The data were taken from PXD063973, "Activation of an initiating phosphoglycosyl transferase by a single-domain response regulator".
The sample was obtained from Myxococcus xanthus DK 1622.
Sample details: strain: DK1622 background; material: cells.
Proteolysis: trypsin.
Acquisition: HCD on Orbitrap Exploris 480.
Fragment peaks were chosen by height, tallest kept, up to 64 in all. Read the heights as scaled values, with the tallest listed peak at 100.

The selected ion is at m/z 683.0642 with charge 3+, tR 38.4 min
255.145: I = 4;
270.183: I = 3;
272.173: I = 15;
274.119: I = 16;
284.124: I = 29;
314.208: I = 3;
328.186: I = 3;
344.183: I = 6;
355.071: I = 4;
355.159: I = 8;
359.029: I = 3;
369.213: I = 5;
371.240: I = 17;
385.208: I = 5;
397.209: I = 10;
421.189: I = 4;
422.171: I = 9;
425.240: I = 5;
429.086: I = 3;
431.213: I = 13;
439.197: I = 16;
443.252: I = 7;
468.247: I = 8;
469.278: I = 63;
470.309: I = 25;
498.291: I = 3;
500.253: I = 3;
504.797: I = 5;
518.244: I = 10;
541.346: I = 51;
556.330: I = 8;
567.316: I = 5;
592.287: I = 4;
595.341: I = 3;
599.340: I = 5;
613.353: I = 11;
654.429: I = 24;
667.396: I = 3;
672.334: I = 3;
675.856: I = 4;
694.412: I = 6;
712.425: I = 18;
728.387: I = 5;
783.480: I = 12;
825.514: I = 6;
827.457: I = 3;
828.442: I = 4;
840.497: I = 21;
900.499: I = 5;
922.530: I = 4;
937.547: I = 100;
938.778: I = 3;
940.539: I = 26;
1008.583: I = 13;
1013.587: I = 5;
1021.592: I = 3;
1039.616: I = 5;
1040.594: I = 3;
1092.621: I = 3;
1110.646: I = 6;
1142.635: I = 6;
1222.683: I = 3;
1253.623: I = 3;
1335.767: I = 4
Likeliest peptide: LVTELGVLDVAPGEIAVVPR
Confidence in the match: 99%
PTMs: none; Chemical formula: C93H159N23O28; Theoretical neutral mass: 2046.1725 Da; Precursor error: -0.8 ppm; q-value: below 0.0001; Protein match: Homogentisate 1,2-dioxygenase (hmgA, Q1D8L9); Location: 169-188; Organism: Myxococcus xanthus; Measured neutral mass: 2046.171 Da
What each peak is: 272.173 y2 +PR | 371.240 y3 +V | 470.309 y4 +V | 541.346 y5 +A | 654.429 y6 +I | 783.480 y7 +E | 840.497 y8 +G | 937.547 y9 +P | 469.278 y9^2+ | 1008.583 y10 +A | 504.797 y10^2+ | 1222.683 y12 +DV | 1335.767 y13 +L | 314.208 b3 +LVT | 443.252 b4 +E | 556.330 b5 +L | 613.353 b6 +G | 712.425 b7 +V | 825.514 b8 +L | 940.539 b9 +D | 1039.616 b10 +V | 1110.646 b11 +A | 255.145 y2-NH3 | 425.240 b4-H2O | 595.341 b6-H2O | 694.412 b7-H2O | 922.530 b9-H2O | 1021.592 b10-H2O | 1092.621 b11-H2O | 270.183 internal LGV | 284.124 internal PGE | 328.186 internal VLD | 344.183 internal TEL | 355.159 internal APGE | 385.208 internal GVLD | 397.209 internal PGEI | 468.247 internal PGEIA | 567.316 internal PGEIAV